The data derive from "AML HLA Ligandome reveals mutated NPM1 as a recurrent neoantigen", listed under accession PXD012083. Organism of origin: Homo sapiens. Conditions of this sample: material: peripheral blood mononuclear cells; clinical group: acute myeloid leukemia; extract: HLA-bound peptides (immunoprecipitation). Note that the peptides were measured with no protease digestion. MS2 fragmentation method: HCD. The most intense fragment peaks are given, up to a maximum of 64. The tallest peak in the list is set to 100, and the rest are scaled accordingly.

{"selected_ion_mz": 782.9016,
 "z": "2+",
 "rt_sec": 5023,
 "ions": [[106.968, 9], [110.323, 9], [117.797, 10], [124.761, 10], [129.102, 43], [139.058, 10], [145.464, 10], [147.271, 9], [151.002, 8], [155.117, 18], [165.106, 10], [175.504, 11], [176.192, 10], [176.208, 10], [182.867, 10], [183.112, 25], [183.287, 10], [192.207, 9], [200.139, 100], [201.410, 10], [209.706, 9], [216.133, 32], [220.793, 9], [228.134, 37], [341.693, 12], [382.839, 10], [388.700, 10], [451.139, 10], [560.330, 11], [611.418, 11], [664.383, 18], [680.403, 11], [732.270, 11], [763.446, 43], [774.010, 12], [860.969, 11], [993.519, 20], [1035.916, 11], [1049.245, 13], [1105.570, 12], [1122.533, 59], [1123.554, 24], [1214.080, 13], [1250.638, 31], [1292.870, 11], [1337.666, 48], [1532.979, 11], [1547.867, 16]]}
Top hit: NLSKEDDVRQYVV [confident]
Molecular formula: C67H109N19O24
Monoisotopic mass: 1563.7893 Da
Bonds covered: 6 of 12
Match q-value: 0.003
Protein: Small ribosomal subunit protein eS6 (RPS6, P62753)
Neutral mass: 1563.789 Da
Residues the ladder does not order: N1-L2, R9-V13
Identified fragments: a2 at 200.139, internal SK at 216.133, b2 at 228.134, y5 at 664.383, y6 at 763.446, y8 at 993.519, y9 at 1122.533, y10 at 1250.638, y11 at 1337.666